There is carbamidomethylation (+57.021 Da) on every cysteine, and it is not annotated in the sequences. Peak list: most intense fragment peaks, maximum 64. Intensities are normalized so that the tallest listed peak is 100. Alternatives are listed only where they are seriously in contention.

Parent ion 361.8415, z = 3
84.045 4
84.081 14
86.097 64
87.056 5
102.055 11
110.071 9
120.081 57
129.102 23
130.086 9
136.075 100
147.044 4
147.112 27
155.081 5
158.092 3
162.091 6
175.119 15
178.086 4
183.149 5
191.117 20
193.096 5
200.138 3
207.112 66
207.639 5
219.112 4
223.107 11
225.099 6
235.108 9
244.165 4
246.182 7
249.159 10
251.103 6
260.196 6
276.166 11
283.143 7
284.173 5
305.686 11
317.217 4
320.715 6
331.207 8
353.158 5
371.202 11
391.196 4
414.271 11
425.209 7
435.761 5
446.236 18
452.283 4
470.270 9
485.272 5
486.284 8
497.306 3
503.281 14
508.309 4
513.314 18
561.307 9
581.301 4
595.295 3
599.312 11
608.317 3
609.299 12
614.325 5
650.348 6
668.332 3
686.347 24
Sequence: SFYSEVSHK, 99%
Modifications: none
Monoisotopic mass: 1082.5033 Da
Precursor mass error: -0.6 ppm
Bonds covered: 7 of 8
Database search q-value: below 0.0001
Stretches of unproven order: S1-F2
Fragment annotation: y1 = 147.112, y2 = 284.173, y3 = 371.202, y4 = 470.270, y5 = 599.312, y6 = 686.347, y7^2 = 425.209, b2 = 235.108, y1-18 = 129.102, y1-17 = 130.086, y5-18 = 581.301, y6-18 = 668.332, a2 = 207.112, internal-YS-28 = 223.107, internal-SH = 225.099, internal-YS = 251.103, immonium E-18 = 84.045, immonium K-17 = 84.081, immonium E = 102.055, immonium H = 110.071, immonium F = 120.081, immonium Y = 136.075

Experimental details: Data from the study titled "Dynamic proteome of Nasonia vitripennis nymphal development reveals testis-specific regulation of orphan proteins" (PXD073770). The biological source of the sample is Nasonia vitripennis. Digested with trypsin. Spectrometer: Q Exactive HF.